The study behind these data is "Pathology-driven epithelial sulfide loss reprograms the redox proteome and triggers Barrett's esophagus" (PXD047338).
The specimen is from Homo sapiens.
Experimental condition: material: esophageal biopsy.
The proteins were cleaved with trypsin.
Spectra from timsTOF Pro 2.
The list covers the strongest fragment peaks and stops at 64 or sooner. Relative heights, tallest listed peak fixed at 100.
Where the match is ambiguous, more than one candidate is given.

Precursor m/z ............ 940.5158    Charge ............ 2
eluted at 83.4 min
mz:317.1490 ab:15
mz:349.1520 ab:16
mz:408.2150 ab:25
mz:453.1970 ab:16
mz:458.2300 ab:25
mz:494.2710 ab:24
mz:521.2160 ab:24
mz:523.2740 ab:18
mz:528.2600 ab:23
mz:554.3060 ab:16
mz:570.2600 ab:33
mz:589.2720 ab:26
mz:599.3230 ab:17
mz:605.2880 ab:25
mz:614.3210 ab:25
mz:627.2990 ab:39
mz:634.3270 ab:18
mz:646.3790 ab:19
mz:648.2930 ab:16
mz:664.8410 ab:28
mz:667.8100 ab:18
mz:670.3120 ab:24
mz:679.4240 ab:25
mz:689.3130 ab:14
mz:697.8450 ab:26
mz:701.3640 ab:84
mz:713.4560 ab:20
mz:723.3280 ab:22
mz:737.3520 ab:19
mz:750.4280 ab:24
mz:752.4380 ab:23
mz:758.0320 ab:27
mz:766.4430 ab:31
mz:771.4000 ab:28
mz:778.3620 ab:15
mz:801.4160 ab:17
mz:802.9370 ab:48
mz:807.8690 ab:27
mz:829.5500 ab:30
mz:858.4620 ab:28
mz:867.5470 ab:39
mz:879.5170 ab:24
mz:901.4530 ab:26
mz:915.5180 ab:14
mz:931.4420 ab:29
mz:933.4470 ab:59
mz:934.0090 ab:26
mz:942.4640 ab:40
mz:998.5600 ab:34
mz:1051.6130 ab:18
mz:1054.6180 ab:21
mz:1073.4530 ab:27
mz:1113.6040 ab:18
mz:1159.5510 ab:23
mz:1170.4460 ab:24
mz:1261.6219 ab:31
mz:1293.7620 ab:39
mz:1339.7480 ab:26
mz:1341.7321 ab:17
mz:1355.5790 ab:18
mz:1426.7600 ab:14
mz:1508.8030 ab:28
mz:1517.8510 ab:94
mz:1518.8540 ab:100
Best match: FQSPQIQATISPPLQPK (probable, 90%)
PTMs: none
Elemental formula: C86H138N22O25
Calculated monoisotopic mass: 1879.0203 Da
Share of listed intensity explained: 27%
Bond coverage: 7 of 16
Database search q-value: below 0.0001
Precursor neutral mass: 1879.017 Da
Order taken from the database: F1-S3, P4-I6, A8-T9, P12-L14, Q15-K17
What each peak is: 679.4240 [y6]; 766.4430 [y7]; 879.5170 [y8]; 1051.6130 [y10]; 1517.8510 [y14]; 701.3640 [b6]; 1508.8030 [b14]; 750.4280 [y14-18^2]; 858.4620 [y16-17^2]; 570.2600 [b5-18]; 1518.8540 [y14 M+1]